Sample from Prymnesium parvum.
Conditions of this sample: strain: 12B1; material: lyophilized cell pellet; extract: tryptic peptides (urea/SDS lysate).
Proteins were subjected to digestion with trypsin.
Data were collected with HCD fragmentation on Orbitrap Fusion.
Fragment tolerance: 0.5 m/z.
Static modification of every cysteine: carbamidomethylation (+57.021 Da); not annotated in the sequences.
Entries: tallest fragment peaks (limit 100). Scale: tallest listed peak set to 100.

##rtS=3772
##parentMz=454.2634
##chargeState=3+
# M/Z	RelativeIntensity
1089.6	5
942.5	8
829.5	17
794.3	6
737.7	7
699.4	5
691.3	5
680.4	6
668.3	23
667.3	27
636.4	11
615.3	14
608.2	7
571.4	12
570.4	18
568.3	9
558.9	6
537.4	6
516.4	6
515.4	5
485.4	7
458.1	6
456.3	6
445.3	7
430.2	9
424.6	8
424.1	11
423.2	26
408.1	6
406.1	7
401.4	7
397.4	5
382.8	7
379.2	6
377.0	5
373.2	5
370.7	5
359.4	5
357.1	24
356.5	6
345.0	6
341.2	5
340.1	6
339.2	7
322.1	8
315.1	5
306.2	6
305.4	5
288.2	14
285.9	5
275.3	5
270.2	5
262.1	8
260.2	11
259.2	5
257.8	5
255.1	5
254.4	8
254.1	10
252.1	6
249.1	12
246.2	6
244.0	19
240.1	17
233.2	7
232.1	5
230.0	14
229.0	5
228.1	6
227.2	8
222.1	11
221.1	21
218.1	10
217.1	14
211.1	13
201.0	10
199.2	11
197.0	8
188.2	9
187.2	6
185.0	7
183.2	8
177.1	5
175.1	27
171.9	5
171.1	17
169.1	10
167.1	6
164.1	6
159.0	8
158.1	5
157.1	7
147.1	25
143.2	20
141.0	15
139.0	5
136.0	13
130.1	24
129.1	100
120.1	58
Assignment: LGTFLNETKPLK
Est. probability: 0.99
Chemical formula: C63H105N15O18 | Precursor error: -5.7 ppm | Explained intensity: 31% | Bonds covered: 8 of 11 | Protein's organism: Prymnesium parvum | Neutral mass: 1359.768 Da
Explained peaks:
y1 147.1
y2 260.2
y3 357.1
y4 485.4
y7 829.5
y8 942.5
y9 1089.6
b2 171.1
y1-H2O 129.1
y5-H2O 568.3
b3-H2O 254.1
a2 143.2
a3 244.0
imm F 120.1